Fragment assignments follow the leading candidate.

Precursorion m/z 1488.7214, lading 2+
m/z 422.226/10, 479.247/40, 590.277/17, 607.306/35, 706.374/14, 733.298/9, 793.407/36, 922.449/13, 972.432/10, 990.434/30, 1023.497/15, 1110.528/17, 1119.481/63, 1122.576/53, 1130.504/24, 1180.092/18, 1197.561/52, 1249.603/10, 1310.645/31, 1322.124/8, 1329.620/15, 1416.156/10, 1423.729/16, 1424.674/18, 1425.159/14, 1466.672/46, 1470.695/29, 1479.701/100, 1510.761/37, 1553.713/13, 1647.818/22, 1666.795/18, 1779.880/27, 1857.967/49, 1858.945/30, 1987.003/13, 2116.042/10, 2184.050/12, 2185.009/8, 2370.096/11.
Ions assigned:
y4: 422.226
y5: 479.247
y6: 607.306
y7: 706.374
y8: 793.407
y9: 922.449
y10: 1023.497
y11: 1110.528
y12: 1197.561
y13: 1310.645
y14: 1423.729
y15: 1510.761
y16: 1647.818
y18: 1857.967
y19: 1987.003
y20: 2116.042
y21²⁺: 1122.576
y22²⁺: 1180.092
b7: 733.298
b9: 990.434
b10: 1119.481
b12: 1329.620
b13: 1466.672
b14: 1553.713
b15: 1666.795
b16: 1779.880
b20: 2184.050
b23²⁺: 1249.603
y6-NH3: 590.277
b9-H2O: 972.432
Putative IDs:
  STQTAEDKEEPLHSIISSTESVQGSTSK (99%)
Monoisotopic mass: 2975.4207 Da | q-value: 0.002 | Organism: Homo sapiens

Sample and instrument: Sample: Homo sapiens. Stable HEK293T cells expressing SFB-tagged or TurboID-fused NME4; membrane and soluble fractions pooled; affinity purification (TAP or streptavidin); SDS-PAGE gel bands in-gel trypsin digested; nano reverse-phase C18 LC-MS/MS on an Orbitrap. The sample: strain: HEK293T; material: cells; treatment: bait: NME4. Proteolysis was carried out with trypsin. These are HCD spectra acquired on Q Exactive HF.